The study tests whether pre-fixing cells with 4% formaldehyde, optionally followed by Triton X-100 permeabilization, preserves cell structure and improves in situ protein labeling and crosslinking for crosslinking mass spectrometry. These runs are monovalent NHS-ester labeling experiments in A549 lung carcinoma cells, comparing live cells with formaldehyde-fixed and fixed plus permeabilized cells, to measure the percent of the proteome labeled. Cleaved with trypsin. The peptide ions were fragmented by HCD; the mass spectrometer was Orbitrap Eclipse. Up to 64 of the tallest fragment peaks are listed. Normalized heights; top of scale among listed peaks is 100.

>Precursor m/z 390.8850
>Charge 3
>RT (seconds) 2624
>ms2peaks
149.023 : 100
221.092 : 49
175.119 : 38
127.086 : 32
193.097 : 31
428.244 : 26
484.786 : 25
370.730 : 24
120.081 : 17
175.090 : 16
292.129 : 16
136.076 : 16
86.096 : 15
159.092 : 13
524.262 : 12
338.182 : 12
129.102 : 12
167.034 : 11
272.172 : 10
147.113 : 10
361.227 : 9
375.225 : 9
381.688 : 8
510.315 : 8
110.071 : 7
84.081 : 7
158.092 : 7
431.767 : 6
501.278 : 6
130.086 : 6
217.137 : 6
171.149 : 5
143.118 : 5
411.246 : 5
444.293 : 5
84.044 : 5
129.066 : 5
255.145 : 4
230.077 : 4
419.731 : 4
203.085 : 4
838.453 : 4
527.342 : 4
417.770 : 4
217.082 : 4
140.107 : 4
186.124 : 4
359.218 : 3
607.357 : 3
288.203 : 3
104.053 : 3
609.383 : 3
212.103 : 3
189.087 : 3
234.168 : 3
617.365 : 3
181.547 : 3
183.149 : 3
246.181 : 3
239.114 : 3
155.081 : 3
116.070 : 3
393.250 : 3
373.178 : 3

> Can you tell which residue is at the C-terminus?
Arginine [R].

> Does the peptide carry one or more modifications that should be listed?
Yes. To report: deamidation on N4.

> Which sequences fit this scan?
AMLN[Deamidated]NVVRPR (probable, 95%)

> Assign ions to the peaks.
- 175.119: y1
- 272.172: y2
- 527.342: y4
- 370.730: y6(2+)
- 428.244: y7(2+)
- 484.786: y8(2+)
- 203.085: b2
- 158.092: y1-NH3
- 255.145: y2-NH3
- 411.246: y3-NH3
- 510.315: y4-NH3
- 609.383: y5-NH3
- 838.453: y7-NH3
- 419.731: y7-NH3(2+)
- 175.090: a2
- 86.096: imm L/I
- 104.053: imm M

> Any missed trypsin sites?
No missed cleavages.

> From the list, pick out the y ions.
y1, y2, y4, y6, y7 and y8.

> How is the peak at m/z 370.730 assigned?
That peak, m/z 370.730, is y6(2+): the last 6 residues (NVVRPR), charge 2+.